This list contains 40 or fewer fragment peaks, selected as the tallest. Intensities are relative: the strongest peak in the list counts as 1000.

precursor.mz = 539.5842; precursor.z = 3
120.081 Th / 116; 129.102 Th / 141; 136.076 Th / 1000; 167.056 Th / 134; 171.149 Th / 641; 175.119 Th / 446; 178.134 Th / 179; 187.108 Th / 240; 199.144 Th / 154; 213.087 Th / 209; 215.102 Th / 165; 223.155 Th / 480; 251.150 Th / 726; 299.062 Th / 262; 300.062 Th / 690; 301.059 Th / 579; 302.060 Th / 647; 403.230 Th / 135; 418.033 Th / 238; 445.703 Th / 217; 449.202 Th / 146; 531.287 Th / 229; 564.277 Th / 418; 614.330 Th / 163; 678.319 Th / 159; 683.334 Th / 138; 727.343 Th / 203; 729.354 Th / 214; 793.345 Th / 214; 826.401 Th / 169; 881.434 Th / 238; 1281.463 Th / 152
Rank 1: HLPTDYPDM(+15.99)GAVER (prob. 99%)
Modifications: oxidation on M9 | Formula: C69H105N19O24S | Explained intensity: 51% | Cleavages seen: 8 of 13 | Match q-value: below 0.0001 | Species: Caulobacter vibrioides | Observed mass: 1615.731 Da
Explained peaks: 136.08 is immonium Y; 175.12 is y1; 213.09 is internal-PD; 223.16 is a2; 251.15 is b2; 403.23 is y3; 445.70 is y8++; 531.29 is y5; 564.28 is b5; 614.33 is y6-CH4SO; 678.32 is y6; 727.34 is b6; 729.35 is y7-CH4SO; 793.35 is y7; 826.40 is y8-CH4SO

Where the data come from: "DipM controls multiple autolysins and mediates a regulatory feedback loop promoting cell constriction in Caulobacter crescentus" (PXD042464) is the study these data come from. The sample was taken from Caulobacter vibrioides. Sample details: strain: NA1000 derivative; material: cells; extract: anti-FLAG co-immunoprecipitation after formaldehyde crosslinking. Digestion of the proteins employed trypsin. Fragmentation: HCD; instrument: Q Exactive Plus.